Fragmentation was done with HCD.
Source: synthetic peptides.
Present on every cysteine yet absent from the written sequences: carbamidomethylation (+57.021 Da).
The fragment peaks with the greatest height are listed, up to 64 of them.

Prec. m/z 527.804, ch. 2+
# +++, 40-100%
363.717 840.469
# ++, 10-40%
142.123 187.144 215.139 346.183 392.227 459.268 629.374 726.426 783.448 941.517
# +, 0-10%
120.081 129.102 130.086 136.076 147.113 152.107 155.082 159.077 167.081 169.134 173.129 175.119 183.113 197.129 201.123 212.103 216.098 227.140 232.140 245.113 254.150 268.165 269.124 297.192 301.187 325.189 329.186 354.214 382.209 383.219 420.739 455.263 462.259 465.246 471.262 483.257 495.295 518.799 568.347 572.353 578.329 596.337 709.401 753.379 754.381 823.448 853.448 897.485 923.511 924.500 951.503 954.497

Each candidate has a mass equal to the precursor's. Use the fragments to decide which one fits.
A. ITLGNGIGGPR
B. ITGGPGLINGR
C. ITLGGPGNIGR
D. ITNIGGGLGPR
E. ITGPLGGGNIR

Selected: B, ITGGPGLINGR. Count the b and y ions that match: 8 for A, 17 for B, 9 for C, 10 for D and 10 for E.

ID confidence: high, 99%
Identified fragments:
840.469 → y9
363.717 → y7(2+)
941.517 → y10
187.144 → a2
726.426 → y7
459.268 → y4
215.139 → b2
629.374 → y6
783.448 → y8
346.183 → y3
392.227 → y8(2+)
572.353 → y5
471.262 → y10(2+)
254.150 → b3-H2O
216.098 → internal-TGG
197.129 → b2-H2O
518.799 → precursor-H2O(2+)
232.140 → y2
465.246 → b6-H2O
155.082 → internal-GP
462.259 → y10-H2O(2+)
483.257 → b6
420.739 → y9(2+)
823.448 → y9-NH3
175.119 → y1
159.077 → internal-TG
923.511 → y10-H2O
269.124 → internal-GGPG
455.263 → a6
268.165 → internal-PGL
596.337 → b7
212.103 → internal-GGP
709.401 → y7-NH3
495.295 → internal-PGLIN
568.347 → a7
578.329 → b7-H2O
325.189 → internal-GPGL